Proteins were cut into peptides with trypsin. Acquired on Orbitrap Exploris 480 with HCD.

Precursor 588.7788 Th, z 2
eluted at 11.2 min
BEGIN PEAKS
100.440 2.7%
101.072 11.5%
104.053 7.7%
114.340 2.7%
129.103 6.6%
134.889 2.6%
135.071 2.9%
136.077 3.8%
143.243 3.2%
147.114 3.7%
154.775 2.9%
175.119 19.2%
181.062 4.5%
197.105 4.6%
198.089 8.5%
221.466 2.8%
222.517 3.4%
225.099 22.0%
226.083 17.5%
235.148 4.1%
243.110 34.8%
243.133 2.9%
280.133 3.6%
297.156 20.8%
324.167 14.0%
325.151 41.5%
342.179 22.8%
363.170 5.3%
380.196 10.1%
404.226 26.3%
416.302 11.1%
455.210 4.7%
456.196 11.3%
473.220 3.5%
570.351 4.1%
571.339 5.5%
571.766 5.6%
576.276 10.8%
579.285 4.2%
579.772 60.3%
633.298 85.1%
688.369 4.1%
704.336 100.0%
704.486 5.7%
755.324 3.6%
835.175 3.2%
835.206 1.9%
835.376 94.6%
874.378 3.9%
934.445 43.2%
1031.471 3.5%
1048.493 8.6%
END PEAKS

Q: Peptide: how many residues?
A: Number of residues: 12.

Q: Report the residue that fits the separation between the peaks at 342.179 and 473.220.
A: gap=131.041; residue=methionine (M); residue mass=131.040

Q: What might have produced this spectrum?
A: QNVMAGGDSAAR
Match confidence: almost certain, 99%
Alternatives: nothing close

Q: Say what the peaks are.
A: {"175.12": "y1", "404.23": "y4", "576.28": "y6", "633.30": "y7", "704.34": "y8", "835.38": "y9", "934.45": "y10", "1048.49": "y11", "243.11": "b2", "342.18": "b3", "473.22": "b4", "1031.47": "y11-NH3", "225.10": "b2-H2O", "226.08": "b2-NH3", "324.17": "b3-H2O", "325.15": "b3-NH3", "455.21": "b4-H2O", "456.20": "b4-NH3", "755.32": "b8-H2O", "101.07": "a1", "579.77": "prec-H2O^2+", "104.05": "imm(M)"}

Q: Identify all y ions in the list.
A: y1, y4, y6, y7, y8, y9, y10 and y11.